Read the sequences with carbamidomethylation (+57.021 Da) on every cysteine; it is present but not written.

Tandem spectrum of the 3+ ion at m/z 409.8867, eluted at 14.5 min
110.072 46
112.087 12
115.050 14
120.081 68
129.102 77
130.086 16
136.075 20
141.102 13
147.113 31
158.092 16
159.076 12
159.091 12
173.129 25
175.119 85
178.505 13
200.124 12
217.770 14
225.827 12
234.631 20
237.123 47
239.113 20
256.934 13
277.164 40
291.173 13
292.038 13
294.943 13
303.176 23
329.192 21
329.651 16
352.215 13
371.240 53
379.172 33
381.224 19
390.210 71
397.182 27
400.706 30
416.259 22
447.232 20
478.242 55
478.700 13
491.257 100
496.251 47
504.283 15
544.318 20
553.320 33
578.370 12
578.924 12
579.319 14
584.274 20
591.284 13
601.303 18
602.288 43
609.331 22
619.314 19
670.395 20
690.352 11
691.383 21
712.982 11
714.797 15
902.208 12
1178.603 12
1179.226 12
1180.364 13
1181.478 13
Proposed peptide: SAHTVLQTSQR, almost certain, 99%
Mods: none | Formula: C50H86N18O18 | Calculated monoisotopic mass: 1226.6367 Da | Intensity explained: 43% | Backbone bonds with an ion: 8 of 10 | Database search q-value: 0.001 | Protein: Small ribosomal subunit protein mS23 (A0A0F7SF42) | Observed mass: 1226.638 Da | Residues whose order the peaks leave open: S1-A2, H3-T4
Labelled peaks:
y1 +R: 175.119
y2 +Q: 303.176
y3 +S: 390.210
y4 +T: 491.257
y5 +Q: 619.314
b2 +SA: 159.076
b4 +HT: 397.182
b5 +V: 496.251
b6 +L: 609.331
y1-NH3: 158.092
y4-H2O 2+: 237.123
y5-H2O: 601.303
y5-NH3: 602.288
b4-H2O: 379.172
b5-H2O: 478.242
internal-HT: 239.113
immonium H: 110.072
immonium R-NH3: 112.087

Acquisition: This sample is of Phaffia rhodozyma origin. Sample conditions: strain: CBS 6938; genotype: wild type; material: cells; time: 12 h culture; extract: K-ε-GG ubiquitin remnant peptide enrichment. The protein sample was treated with trypsin for digestion. Spectra were acquired by HCD fragmentation; the instrument was Q Exactive HF-X.